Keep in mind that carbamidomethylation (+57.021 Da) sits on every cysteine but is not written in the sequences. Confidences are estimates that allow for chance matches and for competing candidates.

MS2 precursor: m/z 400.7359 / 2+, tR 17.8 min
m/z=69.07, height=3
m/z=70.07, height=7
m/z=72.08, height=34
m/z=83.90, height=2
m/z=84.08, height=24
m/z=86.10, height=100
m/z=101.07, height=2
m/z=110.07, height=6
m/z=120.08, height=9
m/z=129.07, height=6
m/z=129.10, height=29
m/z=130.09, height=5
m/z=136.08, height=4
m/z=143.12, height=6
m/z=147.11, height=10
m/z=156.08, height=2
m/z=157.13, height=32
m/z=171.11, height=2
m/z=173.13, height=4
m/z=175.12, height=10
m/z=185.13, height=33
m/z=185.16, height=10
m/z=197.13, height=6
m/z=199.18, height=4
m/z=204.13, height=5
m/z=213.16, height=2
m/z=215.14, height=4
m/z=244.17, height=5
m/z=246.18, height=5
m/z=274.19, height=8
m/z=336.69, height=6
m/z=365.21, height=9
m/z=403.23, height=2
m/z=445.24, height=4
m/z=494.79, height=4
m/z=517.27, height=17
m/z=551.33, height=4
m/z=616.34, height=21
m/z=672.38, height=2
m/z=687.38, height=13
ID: IAVNEVR (firm, 99%)
PTMs: none | Precursor mass error: +2.6 ppm | Matched intensity: 60% | Bonds covered: 6 of 6 | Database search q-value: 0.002 | Measured neutral mass: 799.457 Da | Residues the ladder does not order: none
What each peak is:
m/z=69.07, height=3, ion=?
m/z=70.07, height=7, ion=?
m/z=72.08, height=34, ion=imm(V)
m/z=83.90, height=2, ion=?
m/z=84.08, height=24, ion=?
m/z=86.10, height=100, ion=imm(L/I)
m/z=101.07, height=2, ion=?
m/z=110.07, height=6, ion=?
m/z=120.08, height=9, ion=?
m/z=129.07, height=6, ion=?
m/z=129.10, height=29, ion=?
m/z=130.09, height=5, ion=?
m/z=136.08, height=4, ion=?
m/z=143.12, height=6, ion=int. AV-CO
m/z=147.11, height=10, ion=?
m/z=156.08, height=2, ion=?
m/z=157.13, height=32, ion=a2
m/z=171.11, height=2, ion=int. AV
m/z=173.13, height=4, ion=?
m/z=175.12, height=10, ion=y1
m/z=185.13, height=33, ion=b2
m/z=185.16, height=10, ion=?
m/z=197.13, height=6, ion=?
m/z=199.18, height=4, ion=?
m/z=204.13, height=5, ion=?
m/z=213.16, height=2, ion=?
m/z=215.14, height=4, ion=?
m/z=244.17, height=5, ion=?
m/z=246.18, height=5, ion=?
m/z=274.19, height=8, ion=y2
m/z=336.69, height=6, ion=?
m/z=365.21, height=9, ion=?
m/z=403.23, height=2, ion=y3
m/z=445.24, height=4, ion=?
m/z=494.79, height=4, ion=?
m/z=517.27, height=17, ion=y4
m/z=551.33, height=4, ion=?
m/z=616.34, height=21, ion=y5
m/z=672.38, height=2, ion=?
m/z=687.38, height=13, ion=y6

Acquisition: The biological material was derived from Psylliodes chrysocephalus. Experimental condition: material: whole body, adult females (pool of 4). enzyme=trypsin. Instrument: Q Exactive (fragmentation by HCD).